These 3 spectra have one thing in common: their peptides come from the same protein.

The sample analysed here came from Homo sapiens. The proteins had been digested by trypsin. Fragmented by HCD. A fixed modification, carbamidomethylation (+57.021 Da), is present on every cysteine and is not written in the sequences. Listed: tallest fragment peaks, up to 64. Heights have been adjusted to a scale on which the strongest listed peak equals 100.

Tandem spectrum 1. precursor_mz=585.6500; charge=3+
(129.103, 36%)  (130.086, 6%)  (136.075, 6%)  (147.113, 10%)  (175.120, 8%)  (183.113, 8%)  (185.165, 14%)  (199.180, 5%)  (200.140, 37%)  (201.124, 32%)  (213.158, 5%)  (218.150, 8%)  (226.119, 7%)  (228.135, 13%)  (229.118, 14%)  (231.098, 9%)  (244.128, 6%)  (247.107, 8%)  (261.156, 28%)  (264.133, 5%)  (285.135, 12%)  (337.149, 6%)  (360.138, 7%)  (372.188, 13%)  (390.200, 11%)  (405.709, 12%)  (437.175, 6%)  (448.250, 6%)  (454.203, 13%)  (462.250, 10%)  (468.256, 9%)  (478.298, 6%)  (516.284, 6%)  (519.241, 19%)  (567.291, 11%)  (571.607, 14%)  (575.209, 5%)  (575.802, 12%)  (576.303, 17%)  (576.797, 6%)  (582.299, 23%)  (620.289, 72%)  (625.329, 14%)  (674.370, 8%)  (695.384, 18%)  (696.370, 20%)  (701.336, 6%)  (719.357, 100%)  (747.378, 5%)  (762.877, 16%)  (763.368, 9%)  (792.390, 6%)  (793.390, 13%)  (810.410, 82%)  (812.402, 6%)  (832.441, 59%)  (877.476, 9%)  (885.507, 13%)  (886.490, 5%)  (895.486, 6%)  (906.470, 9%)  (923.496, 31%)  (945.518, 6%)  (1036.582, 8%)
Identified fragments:
y(1) +K	147.113
y(2) +N	261.156
y(3) +E	390.200
y(4) +E	519.241
y(5) +T	620.289
y(6) +V	719.357
y(7) +L	832.441
y(8) +I	945.518
b(2) +DL	229.118
b(6)	625.329
b(7) +A	696.370
b(8) +N	810.410
b(8)^2+	405.709
b(9) +I	923.496
b(9)^2+	462.250
b(10) +L	1036.582
y(1)-H2O	129.103
y(1)-NH3	130.086
y(2)-NH3	244.128
y(3)-H2O	372.188
b(8)-NH3	793.390
b(9)-NH3	906.470
b(13)-H2O^2+	674.370
a(2)	201.124
internal LV-CO	185.165
internal NI-CO	200.140
internal LV	213.158
internal NI	228.135
internal TE	231.098
internal TEE	360.138
internal PNGAN	454.203
internal PNGANI	567.291
Interpretation: DLKPNGANILVTEENK
Certainty: firm

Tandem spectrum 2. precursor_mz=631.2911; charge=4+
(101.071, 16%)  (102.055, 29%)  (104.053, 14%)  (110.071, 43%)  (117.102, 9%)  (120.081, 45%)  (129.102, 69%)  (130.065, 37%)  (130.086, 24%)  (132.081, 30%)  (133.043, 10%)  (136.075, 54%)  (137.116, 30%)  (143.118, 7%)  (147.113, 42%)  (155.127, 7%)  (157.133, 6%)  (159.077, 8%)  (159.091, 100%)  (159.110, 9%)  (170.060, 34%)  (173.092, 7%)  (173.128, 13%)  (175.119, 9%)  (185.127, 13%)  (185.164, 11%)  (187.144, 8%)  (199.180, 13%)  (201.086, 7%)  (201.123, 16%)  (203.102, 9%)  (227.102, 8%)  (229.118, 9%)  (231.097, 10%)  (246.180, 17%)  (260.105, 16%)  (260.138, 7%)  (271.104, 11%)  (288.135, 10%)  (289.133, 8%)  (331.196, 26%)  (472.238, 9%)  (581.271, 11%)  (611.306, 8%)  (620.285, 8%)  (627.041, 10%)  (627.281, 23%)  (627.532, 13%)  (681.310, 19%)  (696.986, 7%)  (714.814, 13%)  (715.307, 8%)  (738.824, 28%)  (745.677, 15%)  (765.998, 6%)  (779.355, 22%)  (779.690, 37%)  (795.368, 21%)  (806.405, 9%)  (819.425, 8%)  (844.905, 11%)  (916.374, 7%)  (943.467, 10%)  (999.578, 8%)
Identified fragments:
y(1) +K	147.113
y(2) +V	246.180
y(3)^2+ +V	173.128
y(7)	806.405
y(8) +H	943.467
y(8)^2+	472.238
y(13)^2+	738.824
y(14)^2+ +L	795.368
y(15)^2+ +V	844.905
y(19)^3+	745.677
y(20)^3+ +T	779.355
b(2) +WT	288.135
b(9)^2+	581.271
b(11)^2+ +AE	681.310
b(15)^2+	916.374
y(1)-H2O	129.102
y(1)-NH3	130.086
a(2)	260.138
p-NH3^4+	627.041
E immonium	102.055
M immonium	104.053
H immonium	110.071
C(cam) immonium	133.043
W immonium	159.091
y(20)^3+ isotope	779.690
Interpretation: WTEECKVLDAESMHDCVSVVK
Certainty: firm

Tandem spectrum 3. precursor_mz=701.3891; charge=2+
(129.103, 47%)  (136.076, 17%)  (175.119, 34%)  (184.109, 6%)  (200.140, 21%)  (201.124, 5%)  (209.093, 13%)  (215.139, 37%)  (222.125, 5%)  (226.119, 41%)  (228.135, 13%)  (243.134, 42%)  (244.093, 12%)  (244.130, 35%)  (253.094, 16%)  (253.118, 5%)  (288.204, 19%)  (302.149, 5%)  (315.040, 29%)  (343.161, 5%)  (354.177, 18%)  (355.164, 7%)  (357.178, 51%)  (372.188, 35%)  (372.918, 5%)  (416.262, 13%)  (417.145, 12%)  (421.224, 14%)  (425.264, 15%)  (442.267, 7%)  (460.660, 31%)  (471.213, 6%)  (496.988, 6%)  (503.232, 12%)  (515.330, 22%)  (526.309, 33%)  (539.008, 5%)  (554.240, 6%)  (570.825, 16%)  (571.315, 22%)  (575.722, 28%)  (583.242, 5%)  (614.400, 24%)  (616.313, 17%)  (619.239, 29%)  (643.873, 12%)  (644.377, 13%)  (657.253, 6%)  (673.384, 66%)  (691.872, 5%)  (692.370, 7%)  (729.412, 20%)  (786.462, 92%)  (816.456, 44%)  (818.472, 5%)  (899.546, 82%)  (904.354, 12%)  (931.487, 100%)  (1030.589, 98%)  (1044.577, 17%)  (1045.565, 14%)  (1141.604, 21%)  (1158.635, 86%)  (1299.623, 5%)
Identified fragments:
y(1) +R	175.119
y(2) +I	288.204
y(3) +H	425.264
y(4) +T	526.309
y(5) +F	673.384
y(6) +L	786.462
y(7) +L	899.546
y(8) +M	1030.589
y(9) +Q	1158.635
y(10)^2+ +K	643.873
b(2) +DK	244.130
b(3) +Q	372.188
b(4) +M	503.232
b(5) +L	616.313
y(9)-NH3	1141.604
y(9)-H2O^2+	570.825
y(9)-NH3^2+	571.315
b(2)-H2O	226.119
b(3)-H2O	354.177
b(3)-NH3	355.164
y(10)^2+ isotope	644.377
Interpretation: DKQMLLFTHIR
Certainty: firm

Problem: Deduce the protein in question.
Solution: E3 ubiquitin-protein ligase HUWE1 (HUWE1, Q7Z6Z7).